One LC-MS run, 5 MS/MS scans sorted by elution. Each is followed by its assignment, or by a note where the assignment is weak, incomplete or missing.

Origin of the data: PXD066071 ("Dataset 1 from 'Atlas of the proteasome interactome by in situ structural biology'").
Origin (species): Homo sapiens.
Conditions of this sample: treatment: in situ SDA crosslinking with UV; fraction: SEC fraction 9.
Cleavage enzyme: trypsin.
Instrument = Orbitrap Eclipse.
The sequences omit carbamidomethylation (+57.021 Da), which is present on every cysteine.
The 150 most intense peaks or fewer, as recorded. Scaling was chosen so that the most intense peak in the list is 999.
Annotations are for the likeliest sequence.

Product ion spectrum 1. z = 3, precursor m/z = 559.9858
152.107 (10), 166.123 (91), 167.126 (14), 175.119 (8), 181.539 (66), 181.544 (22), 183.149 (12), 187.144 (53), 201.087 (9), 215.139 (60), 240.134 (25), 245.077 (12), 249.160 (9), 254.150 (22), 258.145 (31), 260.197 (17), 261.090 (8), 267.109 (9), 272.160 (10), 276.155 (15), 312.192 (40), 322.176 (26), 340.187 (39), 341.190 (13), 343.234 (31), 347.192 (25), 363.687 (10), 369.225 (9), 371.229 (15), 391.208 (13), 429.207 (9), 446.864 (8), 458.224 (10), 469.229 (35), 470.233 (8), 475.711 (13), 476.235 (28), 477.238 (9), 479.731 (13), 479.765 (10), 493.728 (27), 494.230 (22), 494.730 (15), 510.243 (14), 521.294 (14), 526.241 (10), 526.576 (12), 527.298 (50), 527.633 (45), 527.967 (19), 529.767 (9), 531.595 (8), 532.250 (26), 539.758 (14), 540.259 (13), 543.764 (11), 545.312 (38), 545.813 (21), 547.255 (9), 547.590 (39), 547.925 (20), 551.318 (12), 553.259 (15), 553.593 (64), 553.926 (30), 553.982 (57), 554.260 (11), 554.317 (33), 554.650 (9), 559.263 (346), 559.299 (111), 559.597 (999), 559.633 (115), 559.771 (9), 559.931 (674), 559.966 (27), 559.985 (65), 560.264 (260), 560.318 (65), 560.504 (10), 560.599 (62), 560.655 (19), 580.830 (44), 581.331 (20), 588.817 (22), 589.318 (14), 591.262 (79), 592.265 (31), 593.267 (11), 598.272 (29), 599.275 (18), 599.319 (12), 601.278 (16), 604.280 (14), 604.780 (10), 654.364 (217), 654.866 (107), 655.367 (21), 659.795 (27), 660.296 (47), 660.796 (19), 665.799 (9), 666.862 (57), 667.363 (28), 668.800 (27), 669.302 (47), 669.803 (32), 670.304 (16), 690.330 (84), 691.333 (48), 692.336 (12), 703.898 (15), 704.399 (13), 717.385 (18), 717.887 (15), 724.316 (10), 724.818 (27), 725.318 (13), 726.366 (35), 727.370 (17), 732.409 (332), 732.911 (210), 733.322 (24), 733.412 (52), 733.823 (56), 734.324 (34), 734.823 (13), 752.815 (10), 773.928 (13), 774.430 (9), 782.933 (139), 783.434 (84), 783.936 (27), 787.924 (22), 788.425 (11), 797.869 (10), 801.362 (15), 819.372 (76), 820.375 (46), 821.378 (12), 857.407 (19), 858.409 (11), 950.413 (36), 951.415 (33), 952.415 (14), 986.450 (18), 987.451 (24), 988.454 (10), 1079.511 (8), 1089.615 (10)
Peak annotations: [(187.144, "a2"), (215.139, "b2"), (240.134, "internal TGV-H2O"), (254.150, "b3-H2O"), (258.145, "internal TGV"), (260.197, "y2"), (272.160, "b3"), (341.190, "internal RPS"), (343.234, "a4"), (371.229, "b4"), (545.312, "y10(2+)"), (545.813, "y10(2+) isotope"), (553.982, "prec-H2O(3+)"), (554.317, "prec-H2O(3+) isotope"), (554.650, "prec-H2O(3+) 2nd isotope"), (559.985, "prec(3+)"), (560.318, "prec(3+) isotope"), (560.655, "prec(3+) 2nd isotope"), (580.830, "y11(2+)"), (581.331, "y11(2+) isotope"), (654.364, "y12(2+)"), (654.866, "y12(2+) isotope"), (655.367, "y12(2+) 2nd isotope"), (703.898, "y13(2+)"), (704.399, "y13(2+) isotope"), (732.409, "y14(2+)"), (732.911, "y14(2+) isotope"), (733.412, "y14(2+) 2nd isotope"), (773.928, "b15(2+)"), (774.430, "b15(2+) isotope"), (782.933, "y15(2+)"), (783.434, "y15(2+) isotope"), (783.936, "y15(2+) 2nd isotope"), (1089.615, "y10")]
Best candidate: LTGVFAPRPSTGPHKL
ID confidence: 99%

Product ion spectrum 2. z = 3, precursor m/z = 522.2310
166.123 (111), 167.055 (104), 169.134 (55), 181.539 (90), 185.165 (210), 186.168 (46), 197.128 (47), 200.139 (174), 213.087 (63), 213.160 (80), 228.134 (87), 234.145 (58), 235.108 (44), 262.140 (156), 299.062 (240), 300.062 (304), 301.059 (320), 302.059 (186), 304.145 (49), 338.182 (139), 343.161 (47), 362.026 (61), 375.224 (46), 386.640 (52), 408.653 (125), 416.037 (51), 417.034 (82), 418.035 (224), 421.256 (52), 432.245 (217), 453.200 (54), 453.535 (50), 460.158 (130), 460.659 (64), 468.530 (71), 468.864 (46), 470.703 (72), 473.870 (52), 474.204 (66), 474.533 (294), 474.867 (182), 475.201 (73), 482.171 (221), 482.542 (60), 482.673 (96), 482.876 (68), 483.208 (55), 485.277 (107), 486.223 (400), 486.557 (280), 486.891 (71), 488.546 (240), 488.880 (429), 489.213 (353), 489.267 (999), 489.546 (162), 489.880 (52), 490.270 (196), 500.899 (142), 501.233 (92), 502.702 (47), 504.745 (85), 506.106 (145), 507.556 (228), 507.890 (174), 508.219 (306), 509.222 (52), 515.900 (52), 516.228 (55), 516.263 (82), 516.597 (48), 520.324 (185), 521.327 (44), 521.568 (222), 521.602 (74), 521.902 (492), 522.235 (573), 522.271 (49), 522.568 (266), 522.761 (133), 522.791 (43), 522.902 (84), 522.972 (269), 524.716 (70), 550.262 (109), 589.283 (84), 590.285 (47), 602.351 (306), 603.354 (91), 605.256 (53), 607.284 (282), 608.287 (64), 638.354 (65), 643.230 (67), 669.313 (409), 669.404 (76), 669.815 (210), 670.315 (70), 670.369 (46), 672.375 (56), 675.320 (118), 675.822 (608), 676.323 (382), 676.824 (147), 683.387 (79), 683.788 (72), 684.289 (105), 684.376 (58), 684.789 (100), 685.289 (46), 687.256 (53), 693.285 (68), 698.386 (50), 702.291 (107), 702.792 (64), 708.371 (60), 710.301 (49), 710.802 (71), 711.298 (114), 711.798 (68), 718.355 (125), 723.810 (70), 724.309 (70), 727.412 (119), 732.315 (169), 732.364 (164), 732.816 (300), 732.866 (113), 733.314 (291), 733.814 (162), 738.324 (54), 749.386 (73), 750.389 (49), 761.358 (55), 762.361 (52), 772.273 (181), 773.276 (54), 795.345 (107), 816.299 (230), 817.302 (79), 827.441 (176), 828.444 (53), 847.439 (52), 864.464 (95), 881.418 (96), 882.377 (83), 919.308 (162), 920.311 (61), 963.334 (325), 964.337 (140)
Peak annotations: [(169.134, "a2"), (197.128, "b2"), (228.134, "internal IGG"), (262.140, "y2"), (343.161, "internal GGLD"), (375.224, "y3"), (432.245, "y4"), (489.267, "y5"), (490.270, "y5 isotope"), (500.899, "prec-CH4SO(3+)"), (501.233, "prec-CH4SO(3+) isotope"), (516.228, "prec-H2O(3+)"), (522.235, "prec(3+)"), (522.568, "prec(3+) isotope"), (522.902, "prec(3+) 2nd isotope"), (602.351, "y6"), (603.354, "y6 isotope"), (687.256, "b6"), (724.309, "y13-H2O(2+)"), (732.364, "y7-NH3"), (749.386, "y7"), (750.389, "y7 isotope"), (816.299, "b7"), (817.302, "b7 isotope"), (963.334, "b8"), (964.337, "b8 isotope")]
Best candidate: VPDSTYEM(ox)IGGLDK with an aluminium ion in place of three protons (+23.958 Da) (unlocalised)
ID confidence: 90%
Protein: 26S proteasome regulatory subunit 8 (PSMC5, P62195)

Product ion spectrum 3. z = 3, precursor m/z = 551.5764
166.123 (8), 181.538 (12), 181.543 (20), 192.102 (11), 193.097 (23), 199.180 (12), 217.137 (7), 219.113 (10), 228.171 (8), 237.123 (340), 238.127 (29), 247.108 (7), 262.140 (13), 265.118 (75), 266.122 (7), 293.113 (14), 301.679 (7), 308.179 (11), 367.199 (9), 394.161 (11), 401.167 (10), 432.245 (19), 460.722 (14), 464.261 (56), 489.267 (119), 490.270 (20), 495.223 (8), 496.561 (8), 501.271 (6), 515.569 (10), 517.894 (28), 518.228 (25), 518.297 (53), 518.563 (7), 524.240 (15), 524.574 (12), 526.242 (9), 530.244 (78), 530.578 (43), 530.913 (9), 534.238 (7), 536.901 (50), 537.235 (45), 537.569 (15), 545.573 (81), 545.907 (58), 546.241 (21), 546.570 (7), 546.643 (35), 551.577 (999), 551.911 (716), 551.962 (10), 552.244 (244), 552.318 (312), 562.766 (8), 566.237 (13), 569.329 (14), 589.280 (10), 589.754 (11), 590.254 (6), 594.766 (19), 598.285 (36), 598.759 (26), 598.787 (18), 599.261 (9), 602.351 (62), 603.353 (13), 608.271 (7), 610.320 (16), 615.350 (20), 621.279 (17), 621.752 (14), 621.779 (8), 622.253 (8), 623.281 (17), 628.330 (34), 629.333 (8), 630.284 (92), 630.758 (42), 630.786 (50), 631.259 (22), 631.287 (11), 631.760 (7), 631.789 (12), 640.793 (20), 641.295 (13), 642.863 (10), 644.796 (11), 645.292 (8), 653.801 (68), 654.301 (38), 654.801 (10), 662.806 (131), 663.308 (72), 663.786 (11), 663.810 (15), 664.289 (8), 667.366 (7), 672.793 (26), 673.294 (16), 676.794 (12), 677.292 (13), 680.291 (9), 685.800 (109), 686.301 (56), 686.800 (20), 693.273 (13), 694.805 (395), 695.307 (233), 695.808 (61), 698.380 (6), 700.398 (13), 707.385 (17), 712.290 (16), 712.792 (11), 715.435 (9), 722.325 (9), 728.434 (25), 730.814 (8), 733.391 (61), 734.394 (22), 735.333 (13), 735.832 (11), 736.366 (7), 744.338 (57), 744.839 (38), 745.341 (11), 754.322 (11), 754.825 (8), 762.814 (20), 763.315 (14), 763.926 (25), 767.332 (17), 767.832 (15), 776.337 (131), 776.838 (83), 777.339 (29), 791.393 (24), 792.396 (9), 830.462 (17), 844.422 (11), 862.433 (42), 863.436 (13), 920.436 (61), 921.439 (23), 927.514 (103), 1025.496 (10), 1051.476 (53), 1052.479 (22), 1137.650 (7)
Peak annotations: [(237.123, "a2"), (238.127, "a2 isotope"), (247.108, "b2-H2O"), (265.118, "b2"), (266.122, "b2 isotope"), (293.113, "internal YE"), (394.161, "b3"), (495.223, "y4"), (517.894, "y13(3+)"), (518.228, "y13(3+) isotope"), (518.563, "y13(3+) 2nd isotope"), (530.244, "prec-CH4SO(3+)"), (530.578, "prec-CH4SO(3+) isotope"), (530.913, "prec-CH4SO(3+) 2nd isotope"), (545.573, "prec-H2O(3+)"), (545.907, "prec-H2O(3+) isotope"), (546.241, "prec-H2O(3+) 2nd isotope"), (551.577, "prec(3+)"), (551.911, "prec(3+) isotope"), (552.244, "prec(3+) 2nd isotope"), (562.766, "y10-CH4SO(2+)"), (594.766, "y10(2+)"), (598.285, "y11-CH4SO(2+)"), (598.787, "y11-CH4SO(2+) isotope"), (621.279, "y11-H2O(2+)"), (621.779, "y11-H2O(2+) isotope"), (623.281, "y5"), (630.284, "y11(2+)"), (630.786, "y11(2+) isotope"), (631.287, "y11(2+) 2nd isotope"), (631.789, "y11(2+) 3rd isotope"), (662.806, "y12-CH4SO(2+)"), (663.308, "y12-CH4SO(2+) isotope"), (663.810, "y12-CH4SO(2+) 2nd isotope"), (685.800, "y12-H2O(2+)"), (686.301, "y12-H2O(2+) isotope"), (686.800, "y12-H2O(2+) 2nd isotope"), (694.805, "y12(2+)"), (695.307, "y12(2+) isotope"), (695.808, "y12(2+) 2nd isotope"), (736.366, "y6"), (744.338, "y13-CH4SO(2+)"), (744.839, "y13-CH4SO(2+) isotope"), (745.341, "y13-CH4SO(2+) 2nd isotope"), (767.332, "y13-H2O(2+)"), (767.832, "y13-H2O(2+) isotope"), (776.337, "y13(2+)"), (776.838, "y13(2+) isotope"), (777.339, "y13(2+) 2nd isotope")]
Best candidate: TYEAALETIQNM(ox)SK plus a calcium ion in place of two protons (+37.947 Da), site not determined
ID confidence: 90%
Protein: 26S proteasome non-ATPase regulatory subunit 11 (PSMD11, O00231)

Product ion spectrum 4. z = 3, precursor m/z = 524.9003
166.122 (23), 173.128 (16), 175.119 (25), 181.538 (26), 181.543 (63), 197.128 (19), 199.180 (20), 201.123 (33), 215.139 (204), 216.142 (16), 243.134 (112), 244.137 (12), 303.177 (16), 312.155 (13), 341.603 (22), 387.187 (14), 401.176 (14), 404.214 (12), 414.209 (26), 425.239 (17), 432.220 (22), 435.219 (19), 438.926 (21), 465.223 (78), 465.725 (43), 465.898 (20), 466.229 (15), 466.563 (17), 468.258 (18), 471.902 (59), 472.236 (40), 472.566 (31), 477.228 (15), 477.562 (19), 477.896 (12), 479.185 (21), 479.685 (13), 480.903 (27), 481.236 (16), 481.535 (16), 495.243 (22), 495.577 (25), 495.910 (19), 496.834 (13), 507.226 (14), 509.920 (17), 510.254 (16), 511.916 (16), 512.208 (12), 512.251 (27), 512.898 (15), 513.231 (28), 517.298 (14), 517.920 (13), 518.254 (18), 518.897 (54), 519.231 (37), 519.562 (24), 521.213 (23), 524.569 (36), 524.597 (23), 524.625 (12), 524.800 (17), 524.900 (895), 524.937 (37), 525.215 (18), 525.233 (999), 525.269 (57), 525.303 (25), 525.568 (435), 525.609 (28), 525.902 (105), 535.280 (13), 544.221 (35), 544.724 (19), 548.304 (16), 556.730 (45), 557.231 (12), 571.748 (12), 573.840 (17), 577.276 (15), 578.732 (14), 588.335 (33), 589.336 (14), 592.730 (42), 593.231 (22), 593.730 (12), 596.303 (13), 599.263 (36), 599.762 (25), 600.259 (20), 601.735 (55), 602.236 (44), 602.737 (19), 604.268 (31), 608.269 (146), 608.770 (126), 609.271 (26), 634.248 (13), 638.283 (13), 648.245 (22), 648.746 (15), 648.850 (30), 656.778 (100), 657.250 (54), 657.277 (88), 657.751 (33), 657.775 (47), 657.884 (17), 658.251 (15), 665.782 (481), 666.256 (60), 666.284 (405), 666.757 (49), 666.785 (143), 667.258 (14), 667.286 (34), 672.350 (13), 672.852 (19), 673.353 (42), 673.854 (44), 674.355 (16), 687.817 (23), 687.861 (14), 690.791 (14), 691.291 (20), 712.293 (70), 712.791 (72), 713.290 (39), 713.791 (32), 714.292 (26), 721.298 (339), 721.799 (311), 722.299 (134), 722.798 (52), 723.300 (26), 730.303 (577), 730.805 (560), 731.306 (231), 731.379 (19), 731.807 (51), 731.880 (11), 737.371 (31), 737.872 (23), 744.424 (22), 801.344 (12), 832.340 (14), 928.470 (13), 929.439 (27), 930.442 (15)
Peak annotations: none
Best candidate: no confident match

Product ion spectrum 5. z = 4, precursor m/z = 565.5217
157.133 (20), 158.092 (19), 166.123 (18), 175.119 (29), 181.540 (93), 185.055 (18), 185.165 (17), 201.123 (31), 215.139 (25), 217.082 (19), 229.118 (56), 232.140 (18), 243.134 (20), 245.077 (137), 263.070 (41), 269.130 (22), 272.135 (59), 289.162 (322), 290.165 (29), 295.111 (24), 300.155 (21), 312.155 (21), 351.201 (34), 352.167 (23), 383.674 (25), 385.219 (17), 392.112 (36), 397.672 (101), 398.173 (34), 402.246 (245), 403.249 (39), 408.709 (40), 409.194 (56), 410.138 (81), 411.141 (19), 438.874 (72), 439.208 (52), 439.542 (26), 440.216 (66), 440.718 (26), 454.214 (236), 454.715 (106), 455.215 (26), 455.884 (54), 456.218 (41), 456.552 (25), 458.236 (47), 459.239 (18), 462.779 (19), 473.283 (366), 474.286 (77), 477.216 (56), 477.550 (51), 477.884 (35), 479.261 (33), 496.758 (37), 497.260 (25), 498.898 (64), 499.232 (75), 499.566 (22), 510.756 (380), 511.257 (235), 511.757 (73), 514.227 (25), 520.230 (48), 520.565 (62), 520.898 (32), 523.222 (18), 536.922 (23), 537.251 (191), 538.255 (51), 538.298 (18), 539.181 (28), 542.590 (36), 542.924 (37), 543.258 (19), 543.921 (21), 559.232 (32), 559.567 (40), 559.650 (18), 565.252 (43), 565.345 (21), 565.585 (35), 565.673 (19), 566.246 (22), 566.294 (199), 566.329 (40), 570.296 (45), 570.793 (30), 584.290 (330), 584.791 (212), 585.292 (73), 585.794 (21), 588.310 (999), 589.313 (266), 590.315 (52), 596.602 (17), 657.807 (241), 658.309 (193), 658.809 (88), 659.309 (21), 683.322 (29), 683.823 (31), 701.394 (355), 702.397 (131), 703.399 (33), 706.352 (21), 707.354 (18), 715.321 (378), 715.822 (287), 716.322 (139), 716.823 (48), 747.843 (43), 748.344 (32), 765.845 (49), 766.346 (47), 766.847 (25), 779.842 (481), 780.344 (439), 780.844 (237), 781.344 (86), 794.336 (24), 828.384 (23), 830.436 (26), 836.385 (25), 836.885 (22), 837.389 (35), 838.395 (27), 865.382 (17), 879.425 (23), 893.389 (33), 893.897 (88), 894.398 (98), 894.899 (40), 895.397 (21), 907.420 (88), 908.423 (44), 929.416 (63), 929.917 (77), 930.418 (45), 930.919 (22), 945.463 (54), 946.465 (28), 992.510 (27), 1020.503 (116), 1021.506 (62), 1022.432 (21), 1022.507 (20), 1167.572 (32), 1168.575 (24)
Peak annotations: [(158.092, "y1-NH3"), (175.119, "y1"), (201.123, "internal ID-CO"), (215.139, "internal EI-CO"), (217.082, "internal DE-CO"), (229.118, "internal ID"), (232.140, "y2"), (243.134, "internal EI"), (245.077, "internal DE"), (263.070, "internal M(ox)D"), (269.130, "b4(2+)"), (272.135, "b2"), (289.162, "y3"), (290.165, "y3 isotope"), (295.111, "internal FM(ox)"), (300.155, "internal IDA"), (351.201, "y7(2+)"), (385.219, "y4-NH3"), (392.112, "internal M(ox)DE"), (397.672, "b6(2+)"), (398.173, "b6(2+) isotope"), (402.246, "y4"), (403.249, "y4 isotope"), (409.194, "b3"), (410.138, "internal FM(ox)D"), (411.141, "internal FM(ox)D isotope"), (438.874, "b10(3+)"), (439.208, "b10(3+) isotope"), (439.542, "b10(3+) 2nd isotope"), (454.214, "b7(2+)"), (454.715, "b7(2+) isotope"), (455.215, "b7(2+) 2nd isotope"), (473.283, "y5"), (474.286, "y5 isotope"), (477.216, "b11(3+)"), (477.550, "b11(3+) isotope"), (477.884, "b11(3+) 2nd isotope"), (499.232, "internal QPCI"), (510.756, "b8(2+)"), (511.257, "b8(2+) isotope"), (511.757, "b8(2+) 2nd isotope"), (520.230, "b12(3+)"), (520.565, "b12(3+) isotope"), (520.898, "b12(3+) 2nd isotope"), (523.222, "internal IFM(ox)D"), (537.251, "b4"), (538.255, "b4 isotope"), (539.181, "internal FM(ox)DE"), (570.296, "y6-H2O"), (584.290, "b9(2+)"), (584.791, "b9(2+) isotope"), (585.292, "b9(2+) 2nd isotope"), (585.794, "b9(2+) 3rd isotope"), (588.310, "y6"), (589.313, "y6 isotope"), (590.315, "y6 2nd isotope"), (657.807, "b10(2+)"), (658.309, "b10(2+) isotope"), (658.809, "b10(2+) 2nd isotope"), (659.309, "b10(2+) 3rd isotope"), (701.394, "y7"), (702.397, "y7 isotope"), (703.399, "y7 2nd isotope"), (715.321, "b11(2+)"), (715.822, "b11(2+) isotope"), (716.322, "b11(2+) 2nd isotope"), (716.823, "b11(2+) 3rd isotope"), (766.346, "a6"), (779.842, "b12(2+)"), (780.344, "b12(2+) isotope"), (780.844, "b12(2+) 2nd isotope"), (781.344, "b12(2+) 3rd isotope"), (794.336, "b6"), (830.436, "y8"), (836.385, "b13(2+)"), (836.885, "b13(2+) isotope"), (837.389, "b13(2+) 2nd isotope"), (879.425, "a7"), (893.897, "b14(2+)"), (894.398, "b14(2+) isotope"), (894.899, "b14(2+) 2nd isotope"), (895.397, "b14(2+) 3rd isotope"), (907.420, "b7"), (908.423, "b7 isotope"), (929.416, "b15(2+)"), (929.917, "b15(2+) isotope"), (930.418, "b15(2+) 2nd isotope"), (930.919, "b15(2+) 3rd isotope"), (945.463, "y9"), (946.465, "y9 isotope"), (992.510, "a8"), (1020.503, "b8"), (1021.506, "b8 isotope"), (1022.507, "b8 2nd isotope"), (1167.572, "b9"), (1168.575, "b9 isotope")]
Best candidate: RDHQPCIIFM(ox)DEIDAIGGR
ID confidence: 99%
Protein: 26S proteasome regulatory subunit 10B (PSMC6, P62333)